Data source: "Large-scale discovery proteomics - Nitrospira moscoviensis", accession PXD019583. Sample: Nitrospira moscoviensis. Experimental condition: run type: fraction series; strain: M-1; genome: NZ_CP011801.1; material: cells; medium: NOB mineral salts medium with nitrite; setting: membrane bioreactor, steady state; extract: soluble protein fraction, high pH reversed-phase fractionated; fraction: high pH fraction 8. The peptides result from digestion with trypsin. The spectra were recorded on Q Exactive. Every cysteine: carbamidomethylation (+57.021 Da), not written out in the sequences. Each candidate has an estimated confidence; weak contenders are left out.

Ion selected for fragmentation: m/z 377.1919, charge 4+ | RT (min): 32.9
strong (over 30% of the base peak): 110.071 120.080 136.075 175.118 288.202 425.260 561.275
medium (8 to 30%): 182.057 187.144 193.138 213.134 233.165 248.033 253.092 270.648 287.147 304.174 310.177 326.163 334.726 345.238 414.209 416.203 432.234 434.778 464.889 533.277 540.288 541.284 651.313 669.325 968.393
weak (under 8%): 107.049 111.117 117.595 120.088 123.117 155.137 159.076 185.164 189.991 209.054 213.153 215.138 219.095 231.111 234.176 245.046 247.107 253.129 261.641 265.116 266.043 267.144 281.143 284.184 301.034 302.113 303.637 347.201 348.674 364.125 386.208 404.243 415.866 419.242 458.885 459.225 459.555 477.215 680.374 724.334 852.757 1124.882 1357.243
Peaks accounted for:
136.075 Y immonium
120.080 F immonium
425.260 y(3)
175.118 y(1)
288.202 y(2)
110.071 H immonium
561.275 internal FRQE
540.288 y(4)
213.134 y(3) 2+
669.325 y(5)
304.174 internal FR
651.313 y(5)-H2O
253.092 internal DH
414.209 internal RQE
432.234 internal FRQ
416.203 y(9) 3+ 13C
464.889 y(10) 3+
326.163 y(5)-H2O 2+
270.648 y(4) 2+
233.165 a(2)
415.866 y(9) 3+
261.641 y(4)-H2O 2+
Possible sequences:
1. LFRQEYEDHIR, 99%
PTMs: none
Molecular formula: C67H100N20O20
Error: -2.5 ppm
Share of listed intensity explained: 60%
Bond coverage: 7 of 10
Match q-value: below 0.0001
Source protein: NADH-quinone oxidoreductase, subunit F (nuoF, A0A0K2GHL7)
Location: 407-417
Taxon: Nitrospira moscoviensis
Observed mass: 1504.738 Da
Order not fixed by the main ion series: R3-Y6